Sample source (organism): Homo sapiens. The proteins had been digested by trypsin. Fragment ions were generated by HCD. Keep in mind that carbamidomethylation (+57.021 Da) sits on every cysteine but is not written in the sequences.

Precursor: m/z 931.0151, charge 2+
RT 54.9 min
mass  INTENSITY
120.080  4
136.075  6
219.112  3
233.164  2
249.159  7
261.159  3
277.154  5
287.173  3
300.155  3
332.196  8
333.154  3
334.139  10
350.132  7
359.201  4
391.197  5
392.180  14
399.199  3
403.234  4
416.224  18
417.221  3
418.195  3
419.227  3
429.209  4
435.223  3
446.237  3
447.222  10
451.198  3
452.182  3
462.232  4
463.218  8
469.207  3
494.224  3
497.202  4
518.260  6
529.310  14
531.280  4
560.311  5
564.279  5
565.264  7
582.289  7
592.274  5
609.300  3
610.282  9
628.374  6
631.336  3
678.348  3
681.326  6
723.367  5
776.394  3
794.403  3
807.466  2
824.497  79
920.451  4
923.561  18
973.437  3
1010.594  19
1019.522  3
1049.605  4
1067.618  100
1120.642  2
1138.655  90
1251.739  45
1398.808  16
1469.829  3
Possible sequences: {"LYN(+0.98)AFLAGSVPVVLGPSR": "99%"}
Mods: deamidation on N3 | Formula: C87H137N21O24 | Monoisotopic mass: 1860.0145 Da | Mass error: +0.6 ppm | Protein match: 4-galactosyl-N-acetylglucosaminide 3-alpha-L-fucosyltransferase 9 (FUT9, Q9Y231) | Position in protein: 257-274 | Taxon: Homo sapiens | Stretches of unproven order: L1-Y2, P11-V12, P16-R18
Explained peaks: 120.08 (imm. F) | 136.08 (imm. Y) | 219.11 (int(AF)) | 233.16 (int(FL-CO)) | 249.16 (a2) | 261.16 (int(FL)) | 277.15 (b2) | 332.20 (int(AFL)) | 334.14 (int(N(+0.98)AF)) | 350.13 (int(YN(+0.98)A)) | 359.20 (y3) | 392.18 (b3) | 399.20 (y4-NH3) | 403.23 (int(AFLA)) | 416.22 (y4) | 435.22 (a4) | 447.22 (int(N(+0.98)AFL)) | 463.22 (b4) | 497.20 (int(YN(+0.98)AF)) | 529.31 (y5) | 582.29 (a5) | 592.27 (b5-H2O) | 610.28 (b5) | 628.37 (y6) | 723.37 (b6) | 776.39 (b7-H2O) | 794.40 (b7) | 807.47 (y8-NH3) | 824.50 (y8) | 920.45 (b9-H2O) | 923.56 (y9) | 1010.59 (y10) | 1019.52 (b10-H2O) | 1049.61 (y11-H2O) | 1067.62 (y11) | 1120.64 (y12-H2O) | 1138.66 (y12) | 1251.74 (y13) | 1398.81 (y14) | 1469.83 (y15)